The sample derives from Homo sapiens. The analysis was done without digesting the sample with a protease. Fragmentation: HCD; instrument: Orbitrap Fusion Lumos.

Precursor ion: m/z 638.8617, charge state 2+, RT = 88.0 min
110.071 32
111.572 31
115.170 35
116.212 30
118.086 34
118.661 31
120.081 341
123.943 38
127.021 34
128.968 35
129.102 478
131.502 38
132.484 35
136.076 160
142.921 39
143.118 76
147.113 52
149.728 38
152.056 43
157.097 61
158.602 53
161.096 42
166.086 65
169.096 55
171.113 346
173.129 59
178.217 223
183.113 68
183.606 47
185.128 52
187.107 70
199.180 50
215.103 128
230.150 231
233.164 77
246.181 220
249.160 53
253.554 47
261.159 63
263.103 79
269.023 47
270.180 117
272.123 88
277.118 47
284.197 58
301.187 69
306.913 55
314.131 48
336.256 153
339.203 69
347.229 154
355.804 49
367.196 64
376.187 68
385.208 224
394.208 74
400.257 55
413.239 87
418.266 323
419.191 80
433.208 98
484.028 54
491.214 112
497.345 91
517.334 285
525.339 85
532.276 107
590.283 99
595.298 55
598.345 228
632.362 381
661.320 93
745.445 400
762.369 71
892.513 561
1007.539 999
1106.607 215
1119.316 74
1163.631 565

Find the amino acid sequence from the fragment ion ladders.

For precursor m/z 638.8617 and charge 2+: neutral mass 1275.709 Da.

Take water plus a proton (19.018) as the start and read the y series from the C-terminus:
y1 118.086: +99.068 = V
y2 246.181: +128.095 = K
y3 347.229: +101.048 = T
y4 418.266: +71.037 = A
y5 517.334: +99.068 = V
y6 632.362: +115.028 = D
y7 745.445: +113.083 = L/I
y8 892.513: +147.068 = F
y9 1007.539: +115.026 = D
y10 1106.607: +99.068 = V
y11 1163.631: +57.024 = G
End of the y ladder to MH+: 113.09 = L/I

b series, N-terminal residue first, counted from a proton (1.007):
b2 171.113: +170.106 = tentatively A + V, or G + L/I, order unknown
b3 270.180: +99.067 = V
b4 385.208: +115.028 = D
b5 532.276: +147.068 = F

The assignment is LGVDFIDVATKV, and calculation gives its mass as 1275.707 Da. The steps do not tell L from I, so the letters chosen there are not shown by the ladders.

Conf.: 0.99
What each peak is: 118.086 y1 | 120.081 imm. F | 129.102 internal-GV-CO | 143.118 a2 | 157.097 internal-GV | 171.113 b2 | 187.107 internal-VD-CO | 215.103 internal-VD | 230.150 internal-TK | 233.164 internal-FI-CO | 246.181 y2 | 261.159 internal-FI | 263.103 internal-DF | 270.180 b3 | 272.123 internal-GVD | 301.187 internal-ATK | 347.229 y3 | 367.196 b4-H2O | 376.187 internal-DFI | 385.208 b4 | 400.257 y4-H2O | 418.266 y4 | 419.191 internal-GVDF | 491.214 internal-DFID | 517.334 y5 | 532.276 b5 | 632.362 y6 | 745.445 y7 | 892.513 y8 | 1007.539 y9 | 1106.607 y10 | 1163.631 y11